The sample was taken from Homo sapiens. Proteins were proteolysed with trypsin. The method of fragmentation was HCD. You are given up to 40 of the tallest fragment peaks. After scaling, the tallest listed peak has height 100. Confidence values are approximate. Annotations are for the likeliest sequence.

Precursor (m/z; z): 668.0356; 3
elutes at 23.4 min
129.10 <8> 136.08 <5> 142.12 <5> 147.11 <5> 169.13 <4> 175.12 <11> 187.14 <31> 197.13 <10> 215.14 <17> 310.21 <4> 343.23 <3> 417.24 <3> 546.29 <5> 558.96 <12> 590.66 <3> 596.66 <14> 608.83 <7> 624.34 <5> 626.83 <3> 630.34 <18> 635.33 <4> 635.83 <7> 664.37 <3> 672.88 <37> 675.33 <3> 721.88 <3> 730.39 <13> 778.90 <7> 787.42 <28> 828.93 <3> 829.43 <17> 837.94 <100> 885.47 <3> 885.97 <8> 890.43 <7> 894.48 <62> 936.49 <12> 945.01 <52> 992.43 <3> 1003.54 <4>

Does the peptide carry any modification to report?
No, none to report.

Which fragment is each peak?
175.12 is y1; 187.14 is a2; 197.13 is b2-H2O; 215.14 is b2; 310.21 is b3-H2O; 417.24 is y3; 546.29 is y4; 558.96 is y14(3+); 596.66 is y15(3+); 608.83 is y10(2+); 630.34 is y16(3+); 664.37 is y11-NH3(2+); 672.88 is y11(2+); 675.33 is y5; 721.88 is y12-NH3(2+); 730.39 is y12(2+); 778.90 is y13-NH3(2+); 787.42 is y13(2+); 828.93 is y14-H2O(2+); 829.43 is y14-NH3(2+); 837.94 is y14(2+); 885.47 is y15-H2O(2+); 885.97 is y15-NH3(2+); 894.48 is y15(2+); 936.49 is y16-NH3(2+); 945.01 is y16(2+); 1003.54 is y8

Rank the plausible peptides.
ITITNDKGRLSKEEIER
Match probability: 99%